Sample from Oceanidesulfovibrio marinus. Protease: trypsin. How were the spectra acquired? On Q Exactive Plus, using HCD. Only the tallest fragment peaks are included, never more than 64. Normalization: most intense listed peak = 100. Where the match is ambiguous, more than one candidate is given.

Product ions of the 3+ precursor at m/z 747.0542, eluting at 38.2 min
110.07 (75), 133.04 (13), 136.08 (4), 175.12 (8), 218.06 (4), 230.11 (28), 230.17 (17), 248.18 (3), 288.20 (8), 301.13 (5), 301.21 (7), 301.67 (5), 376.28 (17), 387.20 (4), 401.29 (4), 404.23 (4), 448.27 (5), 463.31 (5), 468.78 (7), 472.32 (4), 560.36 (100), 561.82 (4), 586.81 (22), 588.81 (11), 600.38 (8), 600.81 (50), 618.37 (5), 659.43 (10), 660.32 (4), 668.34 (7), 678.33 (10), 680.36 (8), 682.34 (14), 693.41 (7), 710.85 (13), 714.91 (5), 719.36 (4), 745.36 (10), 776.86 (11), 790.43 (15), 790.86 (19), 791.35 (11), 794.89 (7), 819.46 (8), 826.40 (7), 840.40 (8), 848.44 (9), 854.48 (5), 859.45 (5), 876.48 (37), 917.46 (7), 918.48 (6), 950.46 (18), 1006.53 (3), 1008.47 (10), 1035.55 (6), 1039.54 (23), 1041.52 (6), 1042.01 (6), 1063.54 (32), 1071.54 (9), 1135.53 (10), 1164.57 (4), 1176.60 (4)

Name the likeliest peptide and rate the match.
[TMT6plex]-AFLGGDC[Carbamidomethyl]LHYGC[Carbamidomethyl]VPSK[TMT6plex] (99%)

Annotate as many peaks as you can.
{"H immonium": 110.07, "C(cam) immonium": 133.04, "Y immonium": 136.08, "internal-GC[Carbamidomethyl]": 218.06, "whole tag": 230.17, "internal-HY": 301.13, "b1": 301.21, "y1": 376.28, "b2": 448.27, "y2": 463.31, "y3": 560.36, "y8 2+": 588.81, "b9 2+": 600.81, "y4": 659.43, "b10 2+": 682.34, "b11 2+": 710.85, "b6": 790.43, "b12 2+": 790.86, "y5": 819.46, "b13 2+": 840.40, "y6-NH3": 859.45, "y6": 876.48, "b7": 950.46, "a8": 1035.55, "y7": 1039.54, "b8": 1063.54, "y8": 1176.60}
Apparently also in the isolation window: [TMT6plex]-METSLGC[Carbamidomethyl]VGC[Carbamidomethyl]GNM[Oxidation]GAAILR, 3+, precursor 748.03. Ions: y1 175.12, y2 288.20, y3 401.29, y4 472.32, y6 600.38, b4 678.33, b6 848.44, y9 918.48, b7 1008.47, y11 1135.53